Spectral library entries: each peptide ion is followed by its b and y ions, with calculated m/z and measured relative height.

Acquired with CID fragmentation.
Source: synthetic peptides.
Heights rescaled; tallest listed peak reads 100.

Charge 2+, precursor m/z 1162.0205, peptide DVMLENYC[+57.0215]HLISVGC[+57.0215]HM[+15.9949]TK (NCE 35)
-----
346.143|1.0 <b(3)>
395.196|6.3 <y(3)>
459.227|1.9 <b(4)>
532.255|12.4 <y(4)>
581.291|1.0 <y(10)++>
588.270|12.7 <b(5)>
638.278|1.1 <b(10)++>
692.285|9.2 <y(5)>
702.313|13.8 <b(6)>
738.336|5.7 <b(12)++>
749.307|88.9 <y(6)>
811.368|4.8 <y(13)++>
816.381|19.0 <b(14)++>
848.375|31.1 <y(7)>
865.376|17.0 <b(7)>
935.407|100.0 <y(8)>
989.453|37.7 <y(16)++>
1025.407|5.3 <b(8)>
1048.491|45.9 <y(9)>
1054.973|8.3 <y(17)++>
1088.968|21.3 <b(18)++>
1104.507|9.4 <y(18)++>
1161.575|1.1 <y(10)>
1275.550|41.6 <b(10)>
1298.634|23.1 <y(11)>
1388.634|84.1 <b(11)>
1458.665|41.1 <y(12)>
1475.666|8.2 <b(12)>
1574.734|16.9 <b(13)>
1621.728|11.4 <y(13)>
1631.756|6.0 <b(14)>
1735.771|7.6 <y(14)>
1791.786|12.6 <b(15)>
1928.845|3.0 <b(16)>
-----

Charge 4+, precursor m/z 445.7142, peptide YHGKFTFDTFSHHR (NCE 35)
-----
151.068|0.1 <b(2)++>
156.593|3.6 <y(2)++>
175.119|31.0 <y(1)>
179.428|1.0 <y(4)+++>
179.579|1.0 <b(3)++>
225.122|15.4 <y(3)++>
228.451|11.0 <y(5)+++>
243.627|3.1 <b(4)++>
245.459|5.1 <b(6)+++>
262.133|3.1 <y(6)+++>
268.638|11.2 <y(4)++>
294.482|7.4 <b(7)+++>
301.130|100.0 <b(2)>
312.178|36.6 <y(2)>
317.161|9.4 <b(5)++>
342.172|9.4 <y(5)++>
366.507|4.3 <b(9)+++>
367.685|8.3 <b(6)++>
392.696|52.8 <y(6)++>
415.529|1.2 <b(10)+++>
441.219|0.3 <b(7)++>
449.237|9.0 <y(3)>
450.210|16.6 <y(7)++>
474.902|8.7 <y(11)+++>
486.246|11.0 <b(4)>
490.226|32.0 <b(12)+++>
498.732|29.6 <b(8)++>
523.744|84.7 <y(8)++>
536.269|52.3 <y(4)>
539.595|91.9 <y(13)+++>
549.256|12.6 <b(9)++>
574.268|47.9 <y(9)++>
622.790|8.0 <b(10)++>
633.314|6.3 <b(5)>
647.802|68.4 <y(10)++>
666.306|5.2 <b(11)++>
683.337|6.5 <y(5)>
711.849|4.4 <y(11)++>
734.836|20.5 <b(12)++>
740.360|4.1 <y(12)++>
784.385|3.6 <y(6)>
803.365|0.3 <b(13)++>
808.889|0.3 <y(13)++>
881.430|1.0 <b(7)>
899.412|1.8 <y(7)>
996.457|0.7 <b(8)>
1147.528|0.1 <y(9)>
1331.605|0.4 <b(11)>
-----

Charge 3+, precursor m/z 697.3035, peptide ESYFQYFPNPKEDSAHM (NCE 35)
-----
217.082|1.0 <b(2)>
223.097|0.2 <y(4)++>
287.117|0.1 <y(2)>
345.132|0.7 <y(6)++>
358.154|0.2 <y(3)>
380.145|2.4 <b(3)>
409.179|0.4 <y(7)++>
445.186|1.4 <y(4)>
457.705|4.8 <y(8)++>
514.727|2.9 <y(9)++>
527.214|2.4 <b(4)>
560.213|2.5 <y(5)>
563.253|54.1 <y(10)++>
636.788|100.0 <y(11)++>
655.272|5.3 <b(5)>
689.256|24.1 <y(6)>
718.319|84.8 <y(12)++>
765.849|0.6 <b(12)++>
782.348|36.9 <y(13)++>
817.351|1.1 <y(7)>
818.336|2.7 <b(6)>
823.362|3.1 <b(13)++>
855.883|21.0 <y(14)++>
866.878|1.2 <b(14)++>
902.397|0.2 <b(15)++>
914.404|1.2 <y(8)>
937.414|9.1 <y(15)++>
965.404|2.7 <b(7)>
970.926|0.7 <b(16)++>
980.930|1.8 <y(16)++>
1028.447|0.2 <y(9)>
1062.457|0.4 <b(8)>
1125.499|1.1 <y(10)>
1176.500|0.6 <b(9)>
1272.568|0.1 <y(11)>
-----

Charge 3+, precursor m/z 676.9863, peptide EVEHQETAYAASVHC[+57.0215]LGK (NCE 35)
-----
204.134|6.5 <y(2)>
229.118|2.4 <b(2)>
239.128|0.2 <y(4)++>
248.114|1.0 <b(4)++>
307.658|10.9 <y(5)++>
312.143|2.7 <b(5)++>
317.218|8.4 <y(3)>
357.192|9.0 <y(6)++>
358.161|3.2 <b(3)>
376.664|1.8 <b(6)++>
400.708|17.0 <y(7)++>
427.188|8.1 <b(7)++>
436.226|31.0 <y(8)++>
462.707|7.3 <b(8)++>
471.745|34.1 <y(9)++>
477.249|58.6 <y(4)>
495.220|4.9 <b(4)>
544.238|13.7 <b(9)++>
553.277|29.2 <y(10)++>
579.757|27.6 <b(10)++>
588.795|10.7 <y(11)++>
614.308|100.0 <y(5)>
615.275|41.7 <b(11)++>
623.278|9.5 <b(5)>
639.319|15.0 <y(12)++>
658.791|33.7 <b(12)++>
703.840|18.6 <y(13)++>
708.326|0.5 <b(13)++>
713.376|37.5 <y(6)>
752.321|5.4 <b(6)>
767.870|62.3 <y(14)++>
776.855|24.1 <b(14)++>
800.408|97.2 <y(7)>
836.399|60.3 <y(15)++>
853.369|13.5 <b(7)>
856.870|10.9 <b(15)++>
871.445|90.4 <y(8)>
900.920|35.5 <y(16)++>
924.406|37.5 <b(8)>
941.923|17.2 <b(17)++>
942.483|60.2 <y(9)>
950.455|7.5 <y(17)++>
1087.469|17.3 <b(9)>
1105.546|11.0 <y(10)>
1158.506|7.0 <b(10)>
1176.583|2.5 <y(11)>
1229.543|5.9 <b(11)>
1316.575|0.7 <b(12)>
1534.732|0.4 <y(14)>
-----

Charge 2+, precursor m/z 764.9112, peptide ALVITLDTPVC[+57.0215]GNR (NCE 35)
-----
284.197|13.9 <b(3)>
289.162|1.1 <y(2)>
346.183|8.1 <y(3)>
397.281|8.4 <b(4)>
498.329|18.8 <b(5)>
506.214|25.4 <y(4)>
516.251|0.3 <y(9)++>
566.774|1.8 <y(10)++>
605.282|3.4 <y(5)>
611.413|28.6 <b(6)>
623.316|17.3 <y(11)++>
672.851|7.1 <y(12)++>
702.335|100.0 <y(6)>
726.440|35.4 <b(7)>
729.393|2.7 <y(13)++>
803.383|61.4 <y(7)>
827.487|51.4 <b(8)>
918.410|95.0 <y(8)>
924.540|1.0 <b(9)>
1023.608|16.4 <b(10)>
1031.494|35.7 <y(9)>
1132.542|48.2 <y(10)>
1183.639|6.9 <b(11)>
1240.661|1.6 <b(12)>
1245.626|10.3 <y(11)>
1344.694|0.5 <y(12)>
1354.703|3.8 <b(13)>
1457.778|0.1 <y(13)>
-----

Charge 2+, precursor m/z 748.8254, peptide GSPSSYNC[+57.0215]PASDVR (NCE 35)
-----
242.114|0.1 <b(3)>
274.187|7.2 <y(2)>
329.146|0.7 <b(4)>
389.214|1.9 <y(3)>
416.178|0.9 <b(5)>
459.709|0.1 <y(8)++>
476.246|3.0 <y(4)>
541.240|0.1 <y(9)++>
547.283|0.7 <y(5)>
579.241|2.1 <b(6)>
584.756|0.7 <y(10)++>
628.272|0.1 <y(11)++>
644.336|18.4 <y(6)>
676.799|100.0 <y(12)++>
693.284|2.3 <b(7)>
720.315|0.7 <y(13)++>
804.367|9.9 <y(7)>
853.315|4.3 <b(8)>
918.410|12.2 <y(8)>
950.367|0.1 <b(9)>
1021.404|1.4 <b(10)>
1081.473|6.9 <y(9)>
1108.436|1.2 <b(11)>
1168.505|5.1 <y(10)>
1223.463|6.5 <b(12)>
1255.537|1.4 <y(11)>
1322.532|1.3 <b(13)>
1352.590|0.3 <y(12)>
-----